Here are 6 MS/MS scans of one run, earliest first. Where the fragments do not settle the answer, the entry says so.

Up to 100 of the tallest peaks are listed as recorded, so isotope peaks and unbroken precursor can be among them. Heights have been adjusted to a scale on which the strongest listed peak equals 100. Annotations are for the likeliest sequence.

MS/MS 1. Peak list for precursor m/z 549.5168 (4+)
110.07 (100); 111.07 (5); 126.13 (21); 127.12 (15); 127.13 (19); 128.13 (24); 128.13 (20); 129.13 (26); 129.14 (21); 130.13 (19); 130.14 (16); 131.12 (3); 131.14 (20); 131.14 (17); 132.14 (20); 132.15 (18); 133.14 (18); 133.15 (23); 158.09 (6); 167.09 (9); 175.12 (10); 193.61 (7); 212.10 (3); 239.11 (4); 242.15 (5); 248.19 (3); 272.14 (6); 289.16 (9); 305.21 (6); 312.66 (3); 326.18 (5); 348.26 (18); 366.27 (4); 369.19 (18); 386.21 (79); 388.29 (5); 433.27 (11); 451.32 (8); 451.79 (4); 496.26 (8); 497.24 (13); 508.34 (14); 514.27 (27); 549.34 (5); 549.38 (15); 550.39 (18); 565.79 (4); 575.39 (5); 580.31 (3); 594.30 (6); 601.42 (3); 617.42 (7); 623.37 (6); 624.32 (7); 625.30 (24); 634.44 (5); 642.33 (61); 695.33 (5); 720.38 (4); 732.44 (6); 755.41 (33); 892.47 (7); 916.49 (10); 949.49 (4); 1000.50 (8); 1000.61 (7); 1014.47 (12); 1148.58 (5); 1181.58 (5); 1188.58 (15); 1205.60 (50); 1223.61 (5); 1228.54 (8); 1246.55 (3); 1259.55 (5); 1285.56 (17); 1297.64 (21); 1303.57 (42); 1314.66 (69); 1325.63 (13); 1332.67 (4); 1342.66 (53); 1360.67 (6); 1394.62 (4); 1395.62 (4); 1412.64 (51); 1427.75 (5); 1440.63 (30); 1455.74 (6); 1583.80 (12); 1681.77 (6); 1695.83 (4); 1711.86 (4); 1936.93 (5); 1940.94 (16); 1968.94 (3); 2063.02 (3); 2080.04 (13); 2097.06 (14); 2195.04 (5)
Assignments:
| m/z | ion |
|---|---|
| 175.12 | y_1 +R |
| 289.16 | y_3 +GG |
| 386.21 | y_4 +P |
| 193.61 | y_4^2 |
| 514.27 | y_5 +Q |
| 642.33 | y_6 +Q |
| 755.41 | y_7 +I |
| 892.47 | y_8 +H |
| 949.49 | y_9 +G |
| 1181.58 | y_11 +MT |
| 617.42 | b_2 +[TMTpro]-RR |
| 732.44 | b_3 +D |
| 1014.47 | b_5 +S[Phospho]D |
| 1246.55 | b_7 +MT |
| 1303.57 | b_8 +G |
| 1440.63 | b_9 +H |
| 1681.77 | b_11 +IQ |
| 158.09 | y_1-NH3 |
| 272.14 | y_3-NH3 |
| 369.19 | y_4-NH3 |
| 497.24 | y_5-NH3 |
| 625.30 | y_6-NH3 |
| 916.49 | b_5-H3PO4 |
| 1148.58 | b_7-H3PO4 |
| 1228.54 | b_7-H2O |
| 1205.60 | b_8-H3PO4 |
| 1285.56 | b_8-H2O |
| 1342.66 | b_9-H3PO4 |
| 1455.74 | b_10-H3PO4 |
| 1583.80 | b_11-H3PO4 |
| 1711.86 | b_12-H3PO4 |
| 1412.64 | a_9 |
| 2195.04 | parent |
| 212.10 | internal PGG |
| 242.15 | internal IQ |
| 110.07 | H immonium |
| 305.21 | intact tag |
| 126.13 | reporter ion |
| 127.12 | reporter ion |
| 127.13 | reporter ion |
| 128.13 | reporter ion |
| 128.13 | reporter ion |
| 129.13 | reporter ion |
| 129.14 | reporter ion |
| 130.13 | reporter ion |
| 130.14 | reporter ion |
| 131.14 | reporter ion |
| 131.14 | reporter ion |
| 132.14 | reporter ion |
| 132.15 | reporter ion |
| 133.14 | reporter ion |
| 133.15 | reporter ion |
| 111.07 | H immonium iso1 |
Match: [TMTpro]-RRDS[Phospho]DMTGHIQQPGGR (confidence 0.99)
Mods: a TMTpro tag on the N-terminus and phosphorylation on S4 | Precursor error: -0.3 ppm | Intensity explained: 72%

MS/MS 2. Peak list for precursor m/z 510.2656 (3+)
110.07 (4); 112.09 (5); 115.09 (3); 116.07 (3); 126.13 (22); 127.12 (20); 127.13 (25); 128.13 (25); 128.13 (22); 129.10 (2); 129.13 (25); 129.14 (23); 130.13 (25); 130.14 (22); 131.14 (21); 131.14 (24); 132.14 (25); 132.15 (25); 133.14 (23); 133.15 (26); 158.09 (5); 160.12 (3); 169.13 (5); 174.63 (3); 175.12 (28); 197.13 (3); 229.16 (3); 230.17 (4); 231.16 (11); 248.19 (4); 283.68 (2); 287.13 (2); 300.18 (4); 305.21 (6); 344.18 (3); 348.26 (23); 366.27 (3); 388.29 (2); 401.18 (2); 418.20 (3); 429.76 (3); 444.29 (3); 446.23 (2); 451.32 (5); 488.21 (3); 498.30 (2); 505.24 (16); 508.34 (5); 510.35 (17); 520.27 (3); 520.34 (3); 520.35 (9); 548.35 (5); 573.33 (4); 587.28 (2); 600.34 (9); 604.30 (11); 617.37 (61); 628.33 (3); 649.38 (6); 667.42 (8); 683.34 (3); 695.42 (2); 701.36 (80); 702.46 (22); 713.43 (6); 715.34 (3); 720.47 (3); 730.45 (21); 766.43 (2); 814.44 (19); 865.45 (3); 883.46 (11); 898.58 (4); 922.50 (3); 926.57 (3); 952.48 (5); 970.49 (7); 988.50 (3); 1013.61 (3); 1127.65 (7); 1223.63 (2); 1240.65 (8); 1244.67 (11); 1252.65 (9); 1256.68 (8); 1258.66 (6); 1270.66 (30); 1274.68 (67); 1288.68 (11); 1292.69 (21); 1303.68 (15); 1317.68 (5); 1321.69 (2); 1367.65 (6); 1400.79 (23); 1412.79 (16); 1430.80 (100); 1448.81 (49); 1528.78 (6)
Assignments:
| m/z | ion |
|---|---|
| 175.12 | y_1 +R |
| 418.20 | y_3 +NE |
| 505.24 | y_4 +S |
| 604.30 | y_5 +V |
| 701.36 | y_6 +P |
| 814.44 | y_7 +L |
| 231.16 | b_1^2 +[TMTpro]-R |
| 548.35 | b_2 +S |
| 715.34 | b_3 +S[Phospho] |
| 158.09 | y_1-NH3 |
| 287.13 | y_2-NH3 |
| 401.18 | y_3-NH3 |
| 488.21 | y_4-NH3 |
| 587.28 | y_5-NH3 |
| 683.34 | y_6-H2O |
| 883.46 | y_8-H3PO4 |
| 970.49 | y_9-H3PO4 |
| 617.37 | b_3-H3PO4 |
| 730.45 | b_4-H3PO4 |
| 926.57 | b_6-H3PO4 |
| 1013.61 | b_7-H3PO4 |
| 1127.65 | b_8-H3PO4 |
| 520.35 | a_2 |
| 1528.78 | parent |
| 112.09 | R-NH3 immonium |
| 305.21 | intact tag |
| 126.13 | reporter ion |
| 127.12 | reporter ion |
| 127.13 | reporter ion |
| 128.13 | reporter ion |
| 128.13 | reporter ion |
| 129.13 | reporter ion |
| 129.14 | reporter ion |
| 130.13 | reporter ion |
| 130.14 | reporter ion |
| 131.14 | reporter ion |
| 131.14 | reporter ion |
| 132.14 | reporter ion |
| 132.15 | reporter ion |
| 133.14 | reporter ion |
| 133.15 | reporter ion |
Match: [TMTpro]-RSS[Phospho]LPVSNER (confidence 0.65) or [TMTpro]-RS[Phospho]SLPVSNER (confidence 0.30)

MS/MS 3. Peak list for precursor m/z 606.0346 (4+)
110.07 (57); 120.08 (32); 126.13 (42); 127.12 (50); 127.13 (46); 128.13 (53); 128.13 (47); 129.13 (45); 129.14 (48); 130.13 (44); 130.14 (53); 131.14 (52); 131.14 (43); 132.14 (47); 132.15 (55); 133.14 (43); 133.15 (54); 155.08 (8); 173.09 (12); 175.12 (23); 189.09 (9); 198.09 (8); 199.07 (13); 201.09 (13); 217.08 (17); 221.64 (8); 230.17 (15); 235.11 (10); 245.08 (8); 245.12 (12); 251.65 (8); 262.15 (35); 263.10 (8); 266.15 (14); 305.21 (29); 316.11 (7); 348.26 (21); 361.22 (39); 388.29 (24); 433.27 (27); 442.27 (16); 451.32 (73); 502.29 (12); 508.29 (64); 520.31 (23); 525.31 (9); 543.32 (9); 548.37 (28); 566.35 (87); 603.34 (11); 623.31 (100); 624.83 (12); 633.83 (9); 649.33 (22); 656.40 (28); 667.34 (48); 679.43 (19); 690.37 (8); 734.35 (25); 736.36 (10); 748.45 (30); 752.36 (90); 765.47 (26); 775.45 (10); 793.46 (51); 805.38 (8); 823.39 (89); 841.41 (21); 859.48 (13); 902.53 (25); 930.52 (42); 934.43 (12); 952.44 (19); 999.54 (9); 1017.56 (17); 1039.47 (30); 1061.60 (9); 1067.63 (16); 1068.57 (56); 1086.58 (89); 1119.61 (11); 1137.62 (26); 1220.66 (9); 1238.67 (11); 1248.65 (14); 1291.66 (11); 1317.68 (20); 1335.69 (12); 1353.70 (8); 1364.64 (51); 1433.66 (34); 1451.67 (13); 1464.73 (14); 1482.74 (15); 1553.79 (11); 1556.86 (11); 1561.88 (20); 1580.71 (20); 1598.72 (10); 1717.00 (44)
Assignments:
| m/z | ion |
|---|---|
| 175.12 | y_1 +R |
| 262.15 | y_2 +S |
| 361.22 | y_3 +V |
| 508.29 | y_4 +F |
| 623.31 | y_5 +D |
| 752.36 | y_6 +E |
| 823.39 | y_7 +A |
| 952.44 | y_8 +E |
| 1039.47 | y_9 +S |
| 442.27 | b_1 +[TMTpro]-H |
| 221.64 | b_1^2 |
| 543.32 | b_2 +T |
| 656.40 | b_3 +L |
| 793.46 | b_4 +H |
| 930.52 | b_5 +H |
| 1017.56 | b_6 +S |
| 1598.72 | b_11 |
| 245.12 | y_2-NH3 |
| 734.35 | y_6-H2O |
| 805.38 | y_7-H2O |
| 934.43 | y_8-H2O |
| 525.31 | b_2-H2O |
| 775.45 | b_4-H2O |
| 999.54 | b_6-H2O |
| 1086.58 | b_7-H3PO4 |
| 1364.64 | b_9-H2O |
| 1451.67 | b_10-H2O |
| 1580.71 | b_11-H2O |
| 765.47 | a_4 |
| 902.53 | a_5 |
| 173.09 | internal EA-CO |
| 189.09 | internal TS |
| 199.07 | internal SE-H2O |
| 201.09 | internal EA |
| 217.08 | internal SE |
| 235.11 | internal DF-CO |
| 245.08 | internal ED |
| 263.10 | internal DF |
| 316.11 | internal AED |
| 110.07 | H immonium |
| 120.08 | F immonium |
| 305.21 | intact tag |
| 126.13 | reporter ion |
| 127.12 | reporter ion |
| 127.13 | reporter ion |
| 128.13 | reporter ion |
| 128.13 | reporter ion |
| 129.13 | reporter ion |
| 129.14 | reporter ion |
| 130.13 | reporter ion |
| 130.14 | reporter ion |
| 131.14 | reporter ion |
| 131.14 | reporter ion |
| 132.14 | reporter ion |
| 132.15 | reporter ion |
| 133.14 | reporter ion |
| 133.15 | reporter ion |
Match: [TMTpro]-HTLHHSS[Phospho]PTSEAEDFVSR (confidence 0.80) or [TMTpro]-HTLHHS[Phospho]SPTSEAEDFVSR (confidence 0.10) or [TMTpro]-HTLHHSSPT[Phospho]SEAEDFVSR (confidence 0.05)

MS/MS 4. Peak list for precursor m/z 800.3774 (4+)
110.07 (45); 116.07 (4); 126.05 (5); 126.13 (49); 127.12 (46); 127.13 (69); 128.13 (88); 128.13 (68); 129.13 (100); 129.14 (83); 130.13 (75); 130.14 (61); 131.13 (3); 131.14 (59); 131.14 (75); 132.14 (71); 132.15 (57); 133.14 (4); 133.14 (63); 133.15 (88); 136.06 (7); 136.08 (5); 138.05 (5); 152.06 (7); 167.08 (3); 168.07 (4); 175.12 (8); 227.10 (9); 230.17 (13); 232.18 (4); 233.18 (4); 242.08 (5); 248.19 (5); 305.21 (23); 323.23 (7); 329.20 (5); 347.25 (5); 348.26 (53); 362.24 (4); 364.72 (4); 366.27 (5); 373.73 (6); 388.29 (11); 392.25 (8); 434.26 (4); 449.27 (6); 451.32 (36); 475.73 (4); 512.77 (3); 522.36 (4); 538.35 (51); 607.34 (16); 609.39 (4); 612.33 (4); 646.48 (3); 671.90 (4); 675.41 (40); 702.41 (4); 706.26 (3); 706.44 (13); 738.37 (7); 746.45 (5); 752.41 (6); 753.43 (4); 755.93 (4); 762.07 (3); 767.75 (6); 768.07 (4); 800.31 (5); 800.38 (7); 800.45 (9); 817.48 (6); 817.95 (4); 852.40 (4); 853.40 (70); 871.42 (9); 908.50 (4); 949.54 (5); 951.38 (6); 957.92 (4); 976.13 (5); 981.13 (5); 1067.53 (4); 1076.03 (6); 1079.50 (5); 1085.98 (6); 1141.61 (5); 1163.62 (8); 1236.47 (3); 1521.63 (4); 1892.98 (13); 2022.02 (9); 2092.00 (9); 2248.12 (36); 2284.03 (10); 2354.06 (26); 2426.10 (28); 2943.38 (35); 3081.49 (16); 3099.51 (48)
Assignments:
| m/z | ion |
|---|---|
| 451.32 | y_1 +K[TMTpro] |
| 538.35 | y_2 +S |
| 675.41 | y_3 +H |
| 746.45 | y_4 +A |
| 373.73 | y_4^2 |
| 817.48 | y_5 +A |
| 671.90 | y_9^2 |
| 753.43 | y_10^2 +Y |
| 817.95 | y_11^2 +E |
| 1892.98 | y_13 +EE |
| 2022.02 | y_14 +E |
| 1076.03 | y_15^2 +E |
| 2248.12 | y_16 +P |
| 362.24 | b_1 +[TMTpro]-G |
| 449.27 | b_2 +S |
| 612.33 | b_3 +Y |
| 951.38 | b_6 +GS[Phospho]D |
| 329.20 | y_3-H2O^2 |
| 364.72 | y_4-H2O^2 |
| 1067.53 | y_15-NH3^2 |
| 738.37 | b_5-H3PO4 |
| 853.40 | b_6-H3PO4 |
| 1079.50 | b_8-H3PO4 |
| 957.92 | b_14-H3PO4^2 |
| 1085.98 | b_16-H3PO4^2 |
| 2284.03 | b_17-H3PO4 |
| 2426.10 | b_19-H3PO4 |
| 800.38 | parent^4 |
| 227.10 | internal PE |
| 110.07 | H immonium |
| 136.08 | Y immonium |
| 305.21 | intact tag |
| 126.13 | reporter ion |
| 127.12 | reporter ion |
| 127.13 | reporter ion |
| 128.13 | reporter ion |
| 128.13 | reporter ion |
| 129.13 | reporter ion |
| 129.14 | reporter ion |
| 130.13 | reporter ion |
| 130.14 | reporter ion |
| 131.13 | reporter ion |
| 131.14 | reporter ion |
| 131.14 | reporter ion |
| 132.14 | reporter ion |
| 132.15 | reporter ion |
| 133.14 | reporter ion |
| 133.14 | reporter ion |
| 133.15 | reporter ion |
Match: [TMTpro]-GSYGS[Phospho]DPEEEEEYRQQLAAHSK[TMTpro] (confidence 0.99)
Mods: a TMTpro tag on the N-terminus, phosphorylation on S5 and a TMTpro tag on K22 | Precursor error: +0.2 ppm | Intensity explained: 78%

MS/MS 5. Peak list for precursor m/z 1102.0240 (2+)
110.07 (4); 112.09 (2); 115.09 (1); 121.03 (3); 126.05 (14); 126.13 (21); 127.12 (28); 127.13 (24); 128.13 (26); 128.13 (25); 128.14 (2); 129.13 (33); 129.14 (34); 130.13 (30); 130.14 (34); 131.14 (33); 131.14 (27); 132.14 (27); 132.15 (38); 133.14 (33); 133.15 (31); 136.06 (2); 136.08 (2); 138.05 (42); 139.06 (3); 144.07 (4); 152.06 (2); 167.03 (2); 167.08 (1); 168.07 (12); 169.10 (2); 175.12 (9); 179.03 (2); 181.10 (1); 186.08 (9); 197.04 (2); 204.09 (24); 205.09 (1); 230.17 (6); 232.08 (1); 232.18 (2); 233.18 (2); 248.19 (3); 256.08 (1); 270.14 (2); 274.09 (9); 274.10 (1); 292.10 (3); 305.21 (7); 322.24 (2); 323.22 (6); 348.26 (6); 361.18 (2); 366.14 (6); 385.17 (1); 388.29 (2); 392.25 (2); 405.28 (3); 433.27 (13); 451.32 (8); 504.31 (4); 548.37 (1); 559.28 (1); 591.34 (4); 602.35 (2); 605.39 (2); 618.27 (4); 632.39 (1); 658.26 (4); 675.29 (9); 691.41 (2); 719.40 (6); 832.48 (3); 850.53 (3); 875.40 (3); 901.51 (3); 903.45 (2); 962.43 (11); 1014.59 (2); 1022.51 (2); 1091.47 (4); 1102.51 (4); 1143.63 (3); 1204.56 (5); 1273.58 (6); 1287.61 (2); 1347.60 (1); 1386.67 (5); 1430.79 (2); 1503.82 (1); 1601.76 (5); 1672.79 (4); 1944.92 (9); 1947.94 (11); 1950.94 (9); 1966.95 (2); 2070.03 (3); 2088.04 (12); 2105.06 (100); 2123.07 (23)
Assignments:
| m/z | ion |
|---|---|
| 175.12 | y_1 +R |
| 361.18 | y_3 +GE |
| 618.27 | y_5 +PC[Carbamidomethyl] |
| 675.29 | y_6 +G |
| 875.40 | y_8 +TV |
| 962.43 | y_9 +S |
| 1091.47 | y_10 +E |
| 1204.56 | y_11 +L |
| 433.27 | b_1 +[TMTpro]-Q |
| 504.31 | b_2 +A |
| 591.34 | b_3 +S |
| 719.40 | b_4 +Q |
| 832.48 | b_5 +L |
| 658.26 | y_6-NH3 |
| 1273.58 | y_12-H3PO4 |
| 1386.67 | y_13-H3PO4 |
| 1601.76 | y_15-H3PO4 |
| 1672.79 | y_16-H3PO4 |
| 901.51 | b_6-H3PO4 |
| 1014.59 | b_7-H3PO4 |
| 1143.63 | b_8-H3PO4 |
| 405.28 | a_1 |
| 691.41 | a_4 |
| 112.09 | R-NH3 immonium |
| 305.21 | intact tag |
| 126.13 | reporter ion |
| 127.12 | reporter ion |
| 127.13 | reporter ion |
| 128.13 | reporter ion |
| 128.13 | reporter ion |
| 128.14 | reporter ion |
| 129.13 | reporter ion |
| 129.14 | reporter ion |
| 130.13 | reporter ion |
| 130.14 | reporter ion |
| 131.14 | reporter ion |
| 131.14 | reporter ion |
| 132.14 | reporter ion |
| 132.15 | reporter ion |
| 133.14 | reporter ion |
| 133.15 | reporter ion |
Match: [TMTpro]-QASQLS[Phospho]LESTVGPC[Carbamidomethyl]GER (confidence 0.99)
Mods: a TMTpro tag on the N-terminus, phosphorylation on S6 and carbamidomethylation on C14 | Precursor error: +1.0 ppm | Intensity explained: 59%

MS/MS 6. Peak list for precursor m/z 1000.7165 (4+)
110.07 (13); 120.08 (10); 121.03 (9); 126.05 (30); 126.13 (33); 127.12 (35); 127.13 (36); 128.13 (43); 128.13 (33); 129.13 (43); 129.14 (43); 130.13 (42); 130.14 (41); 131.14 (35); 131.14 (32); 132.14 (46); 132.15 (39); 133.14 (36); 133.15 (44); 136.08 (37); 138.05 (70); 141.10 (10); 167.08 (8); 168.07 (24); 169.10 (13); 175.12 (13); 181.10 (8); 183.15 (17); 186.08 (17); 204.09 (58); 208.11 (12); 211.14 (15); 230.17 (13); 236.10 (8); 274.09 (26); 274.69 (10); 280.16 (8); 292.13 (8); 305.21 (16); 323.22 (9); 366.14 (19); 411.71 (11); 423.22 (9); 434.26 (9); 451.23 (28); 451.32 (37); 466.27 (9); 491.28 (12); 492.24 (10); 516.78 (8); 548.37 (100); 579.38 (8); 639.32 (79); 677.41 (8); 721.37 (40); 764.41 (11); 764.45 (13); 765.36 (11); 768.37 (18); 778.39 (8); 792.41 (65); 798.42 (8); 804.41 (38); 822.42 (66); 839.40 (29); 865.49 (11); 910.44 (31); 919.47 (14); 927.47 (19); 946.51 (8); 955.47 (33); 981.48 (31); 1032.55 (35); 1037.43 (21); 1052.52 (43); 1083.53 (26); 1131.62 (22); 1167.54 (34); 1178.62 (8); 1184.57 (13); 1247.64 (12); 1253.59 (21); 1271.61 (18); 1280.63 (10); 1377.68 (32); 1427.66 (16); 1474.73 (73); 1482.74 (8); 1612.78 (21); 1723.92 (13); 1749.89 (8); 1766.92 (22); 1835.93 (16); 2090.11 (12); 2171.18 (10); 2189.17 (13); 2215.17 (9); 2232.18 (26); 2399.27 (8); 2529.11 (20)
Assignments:
| m/z | ion |
|---|---|
| 1037.43 | y_9 |
| 434.26 | b_1 +[TMTpro]-E |
| 721.37 | b_4 +ATD |
| 822.42 | b_5 +T |
| 919.47 | b_6 +P |
| 1032.55 | b_7 +I |
| 1131.62 | b_8 +V |
| 804.41 | b_5-H2O |
| 110.07 | H immonium |
| 120.08 | F immonium |
| 136.08 | Y immonium |
| 305.21 | intact tag |
| 126.13 | reporter ion |
| 127.12 | reporter ion |
| 127.13 | reporter ion |
| 128.13 | reporter ion |
| 128.13 | reporter ion |
| 129.13 | reporter ion |
| 129.14 | reporter ion |
| 130.13 | reporter ion |
| 130.14 | reporter ion |
| 131.14 | reporter ion |
| 131.14 | reporter ion |
| 132.14 | reporter ion |
| 132.15 | reporter ion |
| 133.14 | reporter ion |
| 133.15 | reporter ion |
Match: [TMTpro]-EATDTPIVIQPASATETTQLTADS[Phospho]HPSYHTDGFN (confidence 0.20) or [TMTpro]-EATDTPIVIQPAS[Phospho]ATETTQLTADSHPSYHTDGFN (confidence 0.15) or [TMTpro]-EATDTPIVIQPASAT[Phospho]ETTQLTADSHPSYHTDGFN (confidence 0.05) or [TMTpro]-EATDTPIVIQPASATET[Phospho]TQLTADSHPSYHTDGFN (confidence 0.05)

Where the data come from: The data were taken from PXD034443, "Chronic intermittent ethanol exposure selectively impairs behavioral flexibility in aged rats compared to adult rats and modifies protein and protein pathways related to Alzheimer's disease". Sample origin: Rattus norvegicus. Conditions of this sample: material: hippocampus; time: aged (70 weeks old at start); extract: phosphopeptide enrichment; tmt mix: ethanol gavage and water gavage rats; fraction: 5. enzyme=trypsin. Tandem mass spectra were obtained on Q Exactive HF.